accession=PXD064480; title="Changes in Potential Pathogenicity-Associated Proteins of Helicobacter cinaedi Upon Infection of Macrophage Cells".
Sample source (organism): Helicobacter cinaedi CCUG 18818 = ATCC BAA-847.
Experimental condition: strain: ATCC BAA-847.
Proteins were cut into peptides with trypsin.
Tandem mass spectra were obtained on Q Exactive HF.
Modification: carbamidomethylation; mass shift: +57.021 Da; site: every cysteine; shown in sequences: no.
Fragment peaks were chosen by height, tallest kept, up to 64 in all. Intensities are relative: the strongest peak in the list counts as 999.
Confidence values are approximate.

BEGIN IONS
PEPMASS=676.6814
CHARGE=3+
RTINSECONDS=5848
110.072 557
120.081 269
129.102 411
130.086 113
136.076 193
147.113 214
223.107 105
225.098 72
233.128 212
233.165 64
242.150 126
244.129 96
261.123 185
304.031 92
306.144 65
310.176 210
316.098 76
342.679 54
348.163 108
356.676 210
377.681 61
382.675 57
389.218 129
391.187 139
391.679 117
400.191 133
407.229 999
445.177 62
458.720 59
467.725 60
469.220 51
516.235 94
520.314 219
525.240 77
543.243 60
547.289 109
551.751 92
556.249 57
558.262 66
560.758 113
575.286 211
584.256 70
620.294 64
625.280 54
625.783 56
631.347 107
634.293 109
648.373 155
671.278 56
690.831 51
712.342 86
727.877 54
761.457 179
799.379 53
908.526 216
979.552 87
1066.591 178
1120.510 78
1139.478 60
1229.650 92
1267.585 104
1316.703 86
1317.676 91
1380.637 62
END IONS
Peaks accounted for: {"Imm-H": 110.072, "Imm-F": 120.081, "y1-H2O+": 129.102, "y1-NH3+": 130.086, "Imm-Y": 136.076, "y1+": 147.113, "int(HS)": 225.098, "int(PY-CO)": 233.128, "int(IQ)": 242.150, "b2+": 244.129, "int(PY)": 261.123, "int(SAF)": 306.144, "y2+": 310.176, "b6-NH3++": 348.163, "b6++": 356.676, "y3-H2O+": 389.218, "b7-H2O++": 391.187, "b7-NH3++": 391.679, "b7++": 400.191, "y3+": 407.229, "b4-NH3+": 445.177, "int(SMIH)": 469.220, "b9-H2O++": 516.235, "y4+": 520.314, "b9++": 525.240, "a5+": 547.289, "b10-H2O++": 551.751, "b5-NH3+": 558.262, "b10++": 560.758, "b5+": 575.286, "b11-H2O++": 625.280, "b11-NH3++": 625.783, "y5-NH3+": 631.347, "b11++": 634.293, "y5+": 648.373, "b12++": 690.831, "b6+": 712.342, "y6+": 761.457, "b7+": 799.379, "y7+": 908.526, "y8+": 979.552, "y9+": 1066.591, "b10+": 1120.510, "y10+": 1229.650, "b11+": 1267.585, "y11+": 1316.703}
Proposed peptide: KDSMIHSYSAFIQLPYK (confidence 99%)
Modifications: none
Molecular formula: C94H142N22O26S
Calculated monoisotopic mass: 2027.0186 Da
Mass error: +1.8 ppm
Share of listed intensity explained: 86%
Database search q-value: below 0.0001
Order not fixed by the main ion series: K1-D2, S3-I5